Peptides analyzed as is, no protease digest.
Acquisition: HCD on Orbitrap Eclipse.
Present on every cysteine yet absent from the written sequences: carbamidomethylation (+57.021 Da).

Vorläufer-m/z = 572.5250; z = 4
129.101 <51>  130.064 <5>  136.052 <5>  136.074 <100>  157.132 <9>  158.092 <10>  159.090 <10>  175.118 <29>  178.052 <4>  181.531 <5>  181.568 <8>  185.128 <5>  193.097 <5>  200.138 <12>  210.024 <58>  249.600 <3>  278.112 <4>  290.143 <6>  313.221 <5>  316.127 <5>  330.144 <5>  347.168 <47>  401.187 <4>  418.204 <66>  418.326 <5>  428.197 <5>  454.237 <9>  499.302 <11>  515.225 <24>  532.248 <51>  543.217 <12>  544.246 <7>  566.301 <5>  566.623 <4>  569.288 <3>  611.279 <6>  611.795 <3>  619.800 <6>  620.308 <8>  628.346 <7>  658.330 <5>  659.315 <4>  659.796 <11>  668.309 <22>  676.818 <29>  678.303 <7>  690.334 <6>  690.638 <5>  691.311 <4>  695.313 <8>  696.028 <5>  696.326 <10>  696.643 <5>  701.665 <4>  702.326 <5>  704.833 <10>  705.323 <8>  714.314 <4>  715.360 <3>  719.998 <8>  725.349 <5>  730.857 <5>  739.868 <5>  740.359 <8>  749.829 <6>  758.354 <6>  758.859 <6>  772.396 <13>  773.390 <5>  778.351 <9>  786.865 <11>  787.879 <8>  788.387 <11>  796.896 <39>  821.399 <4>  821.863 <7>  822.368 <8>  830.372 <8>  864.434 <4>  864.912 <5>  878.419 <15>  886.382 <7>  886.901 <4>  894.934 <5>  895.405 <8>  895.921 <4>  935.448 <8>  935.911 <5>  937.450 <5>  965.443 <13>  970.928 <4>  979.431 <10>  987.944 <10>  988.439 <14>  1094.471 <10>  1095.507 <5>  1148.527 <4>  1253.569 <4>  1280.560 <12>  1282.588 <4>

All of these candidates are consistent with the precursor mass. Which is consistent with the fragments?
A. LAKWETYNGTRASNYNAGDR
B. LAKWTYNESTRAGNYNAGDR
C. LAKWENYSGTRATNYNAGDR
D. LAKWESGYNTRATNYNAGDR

Answer: D
Matched b and y ions: 18 for A, 16 for B, 19 for C and 23 for D.

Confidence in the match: very strong
Assignments: 136.074 [Imm-Y], 418.204 [y4], 532.248 [y5], 347.168 [y3], 796.896 [b14++], 175.118 [y1], 676.818 [y12++], 515.225 [y5-NH3], 668.309 [y12-NH3++], 878.419 [b15++], 988.439 [y17++ iso1], 772.396 [b7], 200.138 [int AK], 788.387 [b14-NH3++], 786.865 [y14++], 499.302 [b4], 979.431 [y17-NH3++], 159.090 [Imm-W], 987.944 [y17++], 158.092 [y1-NH3], 778.351 [y14-NH3++], 157.132 [a2], 935.448 [b8], 822.368 [y15-NH3++ iso1], 787.879 [b14-H2O++], 830.372 [y15++], 695.313 [y6], 886.382 [y16-NH3++], 628.346 [b5], 821.863 [y15-NH3++], 619.800 [y11++], 758.859 [y13++ iso1], 749.829 [y13-NH3++], 758.354 [y13++], 290.143 [y2], 611.279 [y11-NH3++], 730.857 [b13-H2O++], 725.349 [y19+++], 185.128 [b2], 313.221 [b3], 316.127 [int WE], 739.868 [b13++], 330.144 [y3-NH3], 278.112 [int YN], 701.665 [y18+++]